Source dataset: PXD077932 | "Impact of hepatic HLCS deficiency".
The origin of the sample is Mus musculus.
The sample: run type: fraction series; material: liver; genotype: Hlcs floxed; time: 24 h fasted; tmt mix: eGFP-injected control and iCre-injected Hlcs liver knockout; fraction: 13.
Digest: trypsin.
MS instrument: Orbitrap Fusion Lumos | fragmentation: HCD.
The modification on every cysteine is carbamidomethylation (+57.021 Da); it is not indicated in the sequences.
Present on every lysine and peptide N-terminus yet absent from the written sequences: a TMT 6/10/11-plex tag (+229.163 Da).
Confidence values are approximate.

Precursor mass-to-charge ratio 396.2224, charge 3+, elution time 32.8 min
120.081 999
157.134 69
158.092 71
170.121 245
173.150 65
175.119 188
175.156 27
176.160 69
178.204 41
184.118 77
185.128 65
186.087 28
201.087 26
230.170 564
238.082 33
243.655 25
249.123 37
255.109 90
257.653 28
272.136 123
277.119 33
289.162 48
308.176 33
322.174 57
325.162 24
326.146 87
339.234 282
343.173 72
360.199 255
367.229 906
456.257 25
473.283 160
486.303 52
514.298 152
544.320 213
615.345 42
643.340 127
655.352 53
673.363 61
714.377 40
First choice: HFEALANR
Confidence: confident
Formula: C50[13C]4H84N15[15N]O14
Theoretical neutral mass: 1185.6457 Da
Matched intensity: 87%
Fragment assignments:
120.081 999 F immonium
157.134 69 AL-CO internal
158.092 71 y1-NH3
170.121 245 ?
173.150 65 ?
175.119 188 y1
175.156 27 ?
176.160 69 ?
178.204 41 ?
184.118 77 b1²⁺
185.128 65 AL internal
186.087 28 AN internal
201.087 26 EA internal
230.170 564 cleaved tag
238.082 33 ?
243.655 25 ?
249.123 37 FE-CO internal
255.109 90 ?
257.653 28 b2²⁺
272.136 123 y2-NH3
277.119 33 FE internal
289.162 48 y2
308.176 33 ?
322.174 57 b3²⁺
325.162 24 ?
326.146 87 ?
339.234 282 a1
343.173 72 y3-NH3
360.199 255 y3
367.229 906 b1
456.257 25 y4-NH3
473.283 160 y4
486.303 52 a2
514.298 152 b2
544.320 213 y5
615.345 42 a3
643.340 127 b3
655.352 53 y6-H2O
673.363 61 y6
714.377 40 b4